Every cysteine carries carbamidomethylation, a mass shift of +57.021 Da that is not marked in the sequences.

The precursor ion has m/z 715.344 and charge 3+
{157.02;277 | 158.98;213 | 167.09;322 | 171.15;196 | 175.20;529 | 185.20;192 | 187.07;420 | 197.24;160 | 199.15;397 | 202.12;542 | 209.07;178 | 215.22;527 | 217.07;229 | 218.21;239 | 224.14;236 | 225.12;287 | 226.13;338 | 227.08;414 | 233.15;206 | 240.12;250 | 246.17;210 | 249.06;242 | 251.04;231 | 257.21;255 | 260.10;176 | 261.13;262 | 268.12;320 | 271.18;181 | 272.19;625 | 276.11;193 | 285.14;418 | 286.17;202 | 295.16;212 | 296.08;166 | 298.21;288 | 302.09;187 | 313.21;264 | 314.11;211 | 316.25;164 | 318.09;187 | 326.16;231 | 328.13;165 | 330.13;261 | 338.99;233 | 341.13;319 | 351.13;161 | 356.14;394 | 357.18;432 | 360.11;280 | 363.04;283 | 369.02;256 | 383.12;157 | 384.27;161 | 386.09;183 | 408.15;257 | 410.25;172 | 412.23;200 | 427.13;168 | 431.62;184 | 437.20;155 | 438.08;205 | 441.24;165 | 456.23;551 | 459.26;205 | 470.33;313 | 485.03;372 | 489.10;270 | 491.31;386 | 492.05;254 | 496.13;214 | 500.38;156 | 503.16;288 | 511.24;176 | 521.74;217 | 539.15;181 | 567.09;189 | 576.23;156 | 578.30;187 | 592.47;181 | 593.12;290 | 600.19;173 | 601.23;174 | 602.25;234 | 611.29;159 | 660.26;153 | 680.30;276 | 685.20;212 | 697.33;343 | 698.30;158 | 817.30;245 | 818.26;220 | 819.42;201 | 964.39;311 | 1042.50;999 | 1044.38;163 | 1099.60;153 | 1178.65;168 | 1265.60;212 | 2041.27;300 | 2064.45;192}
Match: SNQMTGLFSTIDEKTSQEK 90%
Mods: none
Chemical formula: C89H146N24O35S
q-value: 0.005
Neutral mass: 2143.010 Da
Residues whose order the peaks leave open: S1-N2, M4-F8, D12-K14, S16-Q17, E18-K19
Annotated peaks:
- b2+, 202.12
- y4+, 491.31
- y8+, 964.39
- y9+++, 360.11
- b3-NH3+, 313.21
- b3+, 330.13
- b6-NH3+, 602.25
- y11+, 1265.60
- y4++, 246.17
- y2+, 276.11
- a3+, 302.09
- y5+, 592.47
- y9++, 539.15
- b6-H2O+, 601.23
- y10+, 1178.65

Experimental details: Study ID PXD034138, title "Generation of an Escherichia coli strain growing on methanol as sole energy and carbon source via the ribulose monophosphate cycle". The sample was taken from Escherichia coli. The study compares the proteome of an ancestral methanol-dependent Escherichia coli strain (BW25113 ΔfrmA ΔtpiA expressing mdh, hps and phi) grown on methanol plus pyruvate with that of an evolved synthetic methylotroph grown on methanol alone. Five biological replicate cultures per strain were harvested at mid-exponential phase and analysed by label-free proteomics. Experimental condition: material: cells. Enzyme: trypsin. Tandem mass spectra were obtained on Orbitrap Fusion Lumos. Low-resolution MS/MS; allow 0.5 m/z on fragment masses.